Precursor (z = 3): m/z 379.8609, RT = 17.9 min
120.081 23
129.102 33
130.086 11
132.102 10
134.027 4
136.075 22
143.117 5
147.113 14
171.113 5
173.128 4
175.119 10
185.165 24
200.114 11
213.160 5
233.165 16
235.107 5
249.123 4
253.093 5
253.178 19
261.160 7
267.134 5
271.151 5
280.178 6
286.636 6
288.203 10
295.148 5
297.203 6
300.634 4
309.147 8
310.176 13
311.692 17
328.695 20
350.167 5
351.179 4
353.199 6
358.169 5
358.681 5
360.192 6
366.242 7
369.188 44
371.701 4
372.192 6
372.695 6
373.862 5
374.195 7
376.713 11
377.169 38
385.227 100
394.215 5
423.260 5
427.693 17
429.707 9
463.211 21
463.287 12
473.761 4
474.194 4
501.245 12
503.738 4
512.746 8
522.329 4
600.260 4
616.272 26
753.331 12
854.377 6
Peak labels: y5^2 = 377.169, y4 = 616.272, a2 = 185.165, immonium Y = 136.075, y7^2 = 463.211, y6^2 = 427.693, y5 = 753.331, y3 = 501.245, y1 = 175.119, y8^2 = 512.746, precursor-18^3+i = 374.195, y6 = 854.377, precursor-18^3 = 373.862, b2 = 213.160, y8-18^2 = 503.738
Call: LVATHDYYR (0.99)
Modified residues: none
Elemental formula: C52H76N14O15
Theoretical neutral mass: 1136.5615 Da
Mass error: -0.5 ppm
Cleavages seen: 7 of 8
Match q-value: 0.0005
Organism: Homo sapiens
Precursor neutral mass: 1136.561 Da

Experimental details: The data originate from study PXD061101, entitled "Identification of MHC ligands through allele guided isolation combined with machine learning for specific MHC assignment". The sample was sourced from Homo sapiens. W6/32 immunoprecipitation of MHC class I from CHAPS lysates, TFA elution, split onto C18 Sep-Pak with 5/20/35/50% ACN or sequential elution, C18 desalting; nanoLC (EASY-nLC 1200, C18-AQ, 44 min) on Orbitrap Exploris 480 / Q Exactive, DDA. Experimental condition: strain: LP-1; material: cell line MHC class I immunopeptides; extract: 35% acetonitrile C18 elution. The workflow contained no protease digestion step. Ions fragmented via HCD.